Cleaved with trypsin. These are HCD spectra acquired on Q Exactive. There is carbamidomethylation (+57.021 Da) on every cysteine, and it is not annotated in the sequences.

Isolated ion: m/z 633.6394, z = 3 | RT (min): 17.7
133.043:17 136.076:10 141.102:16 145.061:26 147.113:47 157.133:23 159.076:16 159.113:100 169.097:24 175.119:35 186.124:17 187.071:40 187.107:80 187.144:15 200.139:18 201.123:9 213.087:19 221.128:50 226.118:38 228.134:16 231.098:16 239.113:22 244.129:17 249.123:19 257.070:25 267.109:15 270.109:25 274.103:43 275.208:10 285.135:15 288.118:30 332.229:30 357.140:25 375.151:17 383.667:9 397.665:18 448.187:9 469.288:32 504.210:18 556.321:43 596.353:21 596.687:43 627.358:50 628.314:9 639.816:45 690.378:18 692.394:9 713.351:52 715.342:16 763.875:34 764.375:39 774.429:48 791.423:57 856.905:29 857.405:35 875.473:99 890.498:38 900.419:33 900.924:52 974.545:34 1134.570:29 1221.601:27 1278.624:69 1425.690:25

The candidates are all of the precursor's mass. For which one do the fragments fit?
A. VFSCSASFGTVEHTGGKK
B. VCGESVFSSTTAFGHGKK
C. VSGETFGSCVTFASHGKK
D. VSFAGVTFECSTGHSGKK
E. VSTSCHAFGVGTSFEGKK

Answer C: VSGETFGSCVTFASHGKK. Count of matched b and y ions: 5 for A, 5 for B, 20 for C, 7 for D and 6 for E.

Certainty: secure, 99%
Fragment annotation: a2 (159.113), y8 (875.473), b2 (187.107), y12 (1278.624), y13 2+ (713.351), y17 2+ 13C (900.924), y6 (627.358), int TF-CO (221.128), y7 (774.429), y1 (147.113), y12 2+ (639.816), y5 (556.321), int SGE (274.103), int GE (187.071), y14 2+ 13C (764.375), b3-H2O (226.118), y16 2+ 13C (857.405), y9 (974.545), y14 2+ (763.875), y17 2+ (900.419), y4 (469.288), int GET (288.118), y3 (332.229), y16 2+ (856.905), y10 (1134.570), y11 (1221.601), int SG (145.061), y13 (1425.690), int GET-H2O (270.109), b2-H2O (169.097), int TF (249.123), int ET-H2O (213.087), b3 (244.129), int GK (186.124), int SGET (375.151), imm C(cam) (133.043), int ET (231.098), int AS (159.076), y2 (275.208), int SCVT (448.187), int VT (201.123)